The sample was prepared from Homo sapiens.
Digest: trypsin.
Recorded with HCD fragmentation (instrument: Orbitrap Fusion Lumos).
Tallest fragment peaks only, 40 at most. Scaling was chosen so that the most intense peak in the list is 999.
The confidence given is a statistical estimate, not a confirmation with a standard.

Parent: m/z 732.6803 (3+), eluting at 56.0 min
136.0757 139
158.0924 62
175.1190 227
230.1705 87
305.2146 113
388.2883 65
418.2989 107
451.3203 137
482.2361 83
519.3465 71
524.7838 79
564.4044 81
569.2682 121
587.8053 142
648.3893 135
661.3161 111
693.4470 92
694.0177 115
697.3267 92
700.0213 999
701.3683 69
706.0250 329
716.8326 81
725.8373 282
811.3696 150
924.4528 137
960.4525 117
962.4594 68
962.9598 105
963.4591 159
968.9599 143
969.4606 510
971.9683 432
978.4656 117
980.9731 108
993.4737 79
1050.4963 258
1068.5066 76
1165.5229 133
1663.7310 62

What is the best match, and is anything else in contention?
{"[TMTpro]-LTEERDGS[Phospho]LNQSSGYR": "99%"}

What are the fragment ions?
{"175.12": "y1", "482.24": "y4", "569.27": "y5", "697.33": "y6", "811.37": "y7", "924.45": "y8", "418.30": "b1", "519.35": "b2", "648.39": "b3", "524.78": "b6^2", "158.09": "y1-NH3", "993.47": "y9-H3PO4", "1050.50": "y10-H3PO4", "1165.52": "y11-H3PO4", "661.32": "y12-H3PO4^2", "725.84": "y13-H3PO4^2", "587.81": "b8-H3PO4^2", "701.37": "b10-H3PO4^2", "700.02": "precursor-H3PO4^3", "136.08": "immonium Y", "305.21": "intact tag"}

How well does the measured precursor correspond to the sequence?
Computed m/z 732.6800, giving +0.5 ppm error.